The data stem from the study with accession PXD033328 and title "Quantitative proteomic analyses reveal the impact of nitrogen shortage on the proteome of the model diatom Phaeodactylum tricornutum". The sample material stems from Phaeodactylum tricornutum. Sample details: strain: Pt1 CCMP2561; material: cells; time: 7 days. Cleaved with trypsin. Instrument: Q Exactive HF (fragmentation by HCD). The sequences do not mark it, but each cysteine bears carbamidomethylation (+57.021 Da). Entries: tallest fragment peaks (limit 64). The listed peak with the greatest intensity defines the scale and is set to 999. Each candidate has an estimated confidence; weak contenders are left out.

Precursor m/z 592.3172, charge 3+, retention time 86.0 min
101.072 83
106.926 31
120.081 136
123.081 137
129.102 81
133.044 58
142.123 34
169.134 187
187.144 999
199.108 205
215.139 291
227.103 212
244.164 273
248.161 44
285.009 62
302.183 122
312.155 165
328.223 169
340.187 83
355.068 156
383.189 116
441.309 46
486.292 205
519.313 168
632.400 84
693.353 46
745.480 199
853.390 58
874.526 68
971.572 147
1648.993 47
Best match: TIILPVDAVCSQSFPK
Conf.: 0.90
Theoretical neutral mass: 1773.9335 Da; Backbone bonds with an ion: 6 of 15; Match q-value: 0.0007; Protein match: Phosphoglycerate kinase (PTTT1_LOCUS21198, A0A8J9S5R0); Observed mass: 1773.930 Da; Residues the ladder does not order: T1-I2, P5-V9, S11-F14, P15-K16
Annotated peaks:
101.072 83 Q immonium
106.926 31 ?
120.081 136 F immonium
123.081 137 ?
129.102 81 y1-H2O
133.044 58 C(cam) immonium
142.123 34 ?
169.134 187 ?
187.144 999 a2
199.108 205 ?
215.139 291 b2
227.103 212 ?
244.164 273 y2
248.161 44 ?
285.009 62 ?
302.183 122 ?
312.155 165 int. PVD
328.223 169 b3
340.187 83 ?
355.068 156 ?
383.189 116 ?
441.309 46 b4
486.292 205 ?
519.313 168 ?
632.400 84 ?
693.353 46 y6
745.480 199 ?
853.390 58 y7
874.526 68 ?
971.572 147 ?
1648.993 47 ?